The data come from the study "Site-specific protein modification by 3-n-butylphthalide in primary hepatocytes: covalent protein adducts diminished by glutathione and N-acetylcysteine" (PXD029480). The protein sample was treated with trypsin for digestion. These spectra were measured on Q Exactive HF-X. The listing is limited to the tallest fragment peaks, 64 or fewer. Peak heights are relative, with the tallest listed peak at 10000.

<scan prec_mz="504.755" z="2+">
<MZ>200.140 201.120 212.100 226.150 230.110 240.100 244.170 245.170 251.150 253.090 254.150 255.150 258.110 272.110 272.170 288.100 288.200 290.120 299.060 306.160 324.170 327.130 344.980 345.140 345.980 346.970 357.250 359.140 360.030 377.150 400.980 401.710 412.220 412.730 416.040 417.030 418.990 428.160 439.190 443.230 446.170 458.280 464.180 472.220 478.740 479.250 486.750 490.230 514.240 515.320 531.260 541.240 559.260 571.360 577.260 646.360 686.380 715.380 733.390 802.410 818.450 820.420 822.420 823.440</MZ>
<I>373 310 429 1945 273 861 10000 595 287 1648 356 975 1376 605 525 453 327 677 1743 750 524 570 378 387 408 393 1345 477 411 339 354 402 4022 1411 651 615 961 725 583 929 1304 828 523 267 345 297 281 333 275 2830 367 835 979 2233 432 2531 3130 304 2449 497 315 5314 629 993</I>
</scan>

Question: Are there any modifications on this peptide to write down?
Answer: No, none to report.

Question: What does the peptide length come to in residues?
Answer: Residues: 10.

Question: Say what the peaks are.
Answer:
244.170	y2
357.250	y3
515.320	y5
646.360	y6
733.390	y7
820.420	y8
715.380	y7-18
802.410	y8-18
401.710	y8-18^2+
258.110	b3-18
345.140	b4-18
377.150	int SMGT

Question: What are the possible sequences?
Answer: STSSMGTLPK
Probability: 99%
Not ruled out: -

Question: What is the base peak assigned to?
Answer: At m/z 244.170 the ion is y2, which denotes the last 2 residues (PK), charge 1+.

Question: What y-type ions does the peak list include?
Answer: y2, y3, y5, y6, y7 and y8.

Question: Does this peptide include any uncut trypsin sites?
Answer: Missed sites: 0.